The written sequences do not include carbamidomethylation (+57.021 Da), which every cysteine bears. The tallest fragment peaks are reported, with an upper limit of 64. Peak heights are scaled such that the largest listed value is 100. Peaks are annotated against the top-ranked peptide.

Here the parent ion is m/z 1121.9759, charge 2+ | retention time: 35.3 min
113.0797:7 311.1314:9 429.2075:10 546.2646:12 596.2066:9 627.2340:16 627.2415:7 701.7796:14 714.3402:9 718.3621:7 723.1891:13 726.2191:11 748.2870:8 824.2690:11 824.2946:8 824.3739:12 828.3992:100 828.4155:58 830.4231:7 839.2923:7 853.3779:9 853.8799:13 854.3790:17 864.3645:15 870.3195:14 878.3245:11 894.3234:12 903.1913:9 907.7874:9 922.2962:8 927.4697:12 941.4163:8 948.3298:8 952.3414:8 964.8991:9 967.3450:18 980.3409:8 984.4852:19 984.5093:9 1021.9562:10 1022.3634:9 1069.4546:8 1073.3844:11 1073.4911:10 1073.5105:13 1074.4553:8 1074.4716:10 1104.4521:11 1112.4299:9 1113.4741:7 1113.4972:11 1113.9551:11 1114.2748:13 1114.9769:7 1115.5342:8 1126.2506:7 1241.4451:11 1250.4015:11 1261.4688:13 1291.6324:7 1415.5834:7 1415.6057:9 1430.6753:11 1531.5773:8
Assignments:
* 828.3992 = y7+
* 927.4697 = y8+ +V
* 984.4852 = y9+ +G
* 964.8991 = y18++
* 824.2946 = b7+
* 952.3414 = b9+ +GA
* 627.2340 = b6-H3PO4+
* 854.3790 = b9-H3PO4+
* 1022.3634 = b10-NH3+
* 1241.4451 = b12-H2O+
* 1113.4741 = precursor-NH3++
Candidate peptides:
* AENNS(ph)EVGASGYGVPGPTWDR	0.75
* AENNSEVGAS(ph)GYGVPGPTWDR	0.10
* AENNSEVGASGY(ph)GVPGPTWDR	0.05
Too few site-determining ions to place the modification firmly.
Source protein: ATP-dependent RNA helicase A (DHX9, Q08211)
Position in protein: 121-141

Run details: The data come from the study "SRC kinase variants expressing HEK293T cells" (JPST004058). The biological source of the sample is Homo sapiens. Sample conditions: strain: HEK293T; material: cell lysate; extract: TiO2 phosphopeptide enrichment. The proteins were cleaved with trypsin.